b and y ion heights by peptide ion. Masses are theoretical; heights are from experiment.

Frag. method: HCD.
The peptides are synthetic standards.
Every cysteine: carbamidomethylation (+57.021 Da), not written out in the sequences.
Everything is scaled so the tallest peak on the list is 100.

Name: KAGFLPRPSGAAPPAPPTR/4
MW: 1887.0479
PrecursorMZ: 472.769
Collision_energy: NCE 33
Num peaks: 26
175.119 13 y1
187.113 1 y3²⁺
200.139 2 b2
235.640 28 y4²⁺
257.161 1 b3
276.167 1 y2
319.685 4 y6²⁺
368.211 15 y7²⁺
373.219 20 y3
385.221 1 b12³⁺
404.229 1 b4
417.572 1 b13³⁺
470.272 51 y4
506.290 4 b10²⁺
517.313 2 b5
541.309 10 y5
541.809 23 b11²⁺
577.327 100 b12²⁺
614.366 1 b6
625.854 6 b13²⁺
638.362 25 y6
674.380 2 b14²⁺
709.899 4 b15²⁺
735.415 1 y7
1082.611 1 b11
1153.648 2 b12

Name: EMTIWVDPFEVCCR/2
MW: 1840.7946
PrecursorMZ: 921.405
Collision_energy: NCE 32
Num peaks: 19
175.119 3 y1
261.090 8 b2
335.150 2 y2
362.138 16 b3
475.222 3 b4
484.210 1 y7²⁺
495.180 6 y3
594.249 7 y4
661.301 4 b5
723.291 3 y5
760.370 2 b6
870.360 2 y6
967.412 100 y7
1082.439 34 y8
1181.508 24 y9
1248.561 1 b10
1367.587 33 y10
1480.671 4 y11
1581.719 2 y12

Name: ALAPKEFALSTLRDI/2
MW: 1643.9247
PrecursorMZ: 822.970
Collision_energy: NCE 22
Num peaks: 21
185.128 5 b2
256.166 5 b3
403.230 3 y3
516.314 2 y4
610.356 4 b6
617.362 3 y5
695.390 100 y12²⁺
699.909 9 b13²⁺
704.394 9 y6
730.909 34 y13²⁺
757.422 17 b14²⁺
757.424 17 b7
787.451 3 y14²⁺
817.478 3 y7
828.461 3 b8
888.515 6 y8
941.545 5 b9
1028.578 2 b10
1035.583 8 y9
1164.626 8 y10
1389.774 9 y12

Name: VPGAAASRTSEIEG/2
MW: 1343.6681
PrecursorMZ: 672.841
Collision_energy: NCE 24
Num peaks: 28
197.128 8 b2
205.082 7 y2
254.150 3 b3
318.166 5 y3
325.187 8 b4
396.224 6 b5
447.209 1 y4
449.741 1 b10²⁺
467.261 3 b6
514.262 11 b11²⁺
534.241 1 y5
554.293 1 b7
570.804 26 b12²⁺
574.781 1 y12²⁺
623.307 100 y13²⁺
635.325 54 b13²⁺
710.394 2 b8
791.389 2 y7
811.442 1 b9
878.421 7 y8
898.474 1 b10
949.458 9 y9
1020.496 12 y10
1027.517 8 b11
1091.533 3 y11
1140.601 9 b12
1148.554 18 y12
1245.607 3 y13

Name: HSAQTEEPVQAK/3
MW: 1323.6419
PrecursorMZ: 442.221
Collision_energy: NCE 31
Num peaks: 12
147.113 39 y1
218.150 20 y2
225.098 45 b2
271.668 57 y5²⁺
296.135 31 b3
346.208 36 y3
424.194 44 b4
445.277 29 y4
525.242 30 b5
542.330 100 y5
654.284 39 b6
671.372 9 y6

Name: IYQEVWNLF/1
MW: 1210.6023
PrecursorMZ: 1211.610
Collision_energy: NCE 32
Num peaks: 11
166.086 2 y1
277.155 29 b2
279.170 9 y2
393.213 2 y3
405.213 77 b3
534.256 100 b4
579.293 5 y4
633.324 28 b5
819.404 21 b6
933.446 21 b7
1046.531 11 b8